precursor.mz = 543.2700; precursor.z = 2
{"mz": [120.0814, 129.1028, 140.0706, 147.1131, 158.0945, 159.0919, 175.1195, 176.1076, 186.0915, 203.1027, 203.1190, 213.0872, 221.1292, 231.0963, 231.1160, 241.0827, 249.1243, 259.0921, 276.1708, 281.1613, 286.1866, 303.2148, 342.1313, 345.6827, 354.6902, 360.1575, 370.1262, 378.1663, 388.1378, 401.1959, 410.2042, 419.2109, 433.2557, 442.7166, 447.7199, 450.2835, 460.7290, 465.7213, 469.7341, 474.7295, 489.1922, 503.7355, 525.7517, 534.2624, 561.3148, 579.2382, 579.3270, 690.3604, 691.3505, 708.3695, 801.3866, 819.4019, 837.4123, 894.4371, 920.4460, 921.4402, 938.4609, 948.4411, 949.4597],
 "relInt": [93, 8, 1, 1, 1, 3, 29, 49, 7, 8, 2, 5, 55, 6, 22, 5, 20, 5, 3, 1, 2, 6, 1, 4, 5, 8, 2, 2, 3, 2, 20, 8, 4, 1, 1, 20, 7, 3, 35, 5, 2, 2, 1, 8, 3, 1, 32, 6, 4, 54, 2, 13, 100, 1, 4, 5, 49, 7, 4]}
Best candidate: FTEEEFKR
Probability correct: 0.99
PTMs: none; Formula: C49H72N12O16; Calculated mass: 1084.5189 Da; From protein: Adenosine deaminase (ADA, P00813); Precursor neutral mass: 1084.525 Da
Peak identities: 120.08 (imm. F), 158.09 (y1-NH3+), 175.12 (y1+), 203.10 (internal-TE-CO), 213.09 (internal-TE-H2O), 221.13 (a2+), 231.10 (internal-TE), 231.12 (b2-H2O+), 241.08 (internal-EE-H2O), 249.12 (b2+), 259.09 (internal-EE), 276.17 (internal-FK), 281.16 (y4-H2O++), 286.19 (y2-NH3+), 303.21 (y2+), 345.68 (y5-H2O++), 354.69 (y5++), 360.16 (b3-H2O+), 370.13 (internal-EEE-H2O), 378.17 (b3+), 388.14 (internal-EEE), 410.20 (y6-H2O++), 419.21 (y6++), 433.26 (y3-NH3+), 450.28 (y3+), 460.73 (y7-H2O++), 469.73 (y7++), 534.26 (parent-H2O++), 561.31 (y4-H2O+), 579.33 (y4+), 690.36 (y5-H2O+), 708.37 (y5+), 819.40 (y6-H2O+), 837.41 (y6+), 920.45 (y7-H2O+), 921.44 (y7-NH3+), 938.46 (y7+)

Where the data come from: The sample analysed here came from Homo sapiens. Ions fragmented via HCD.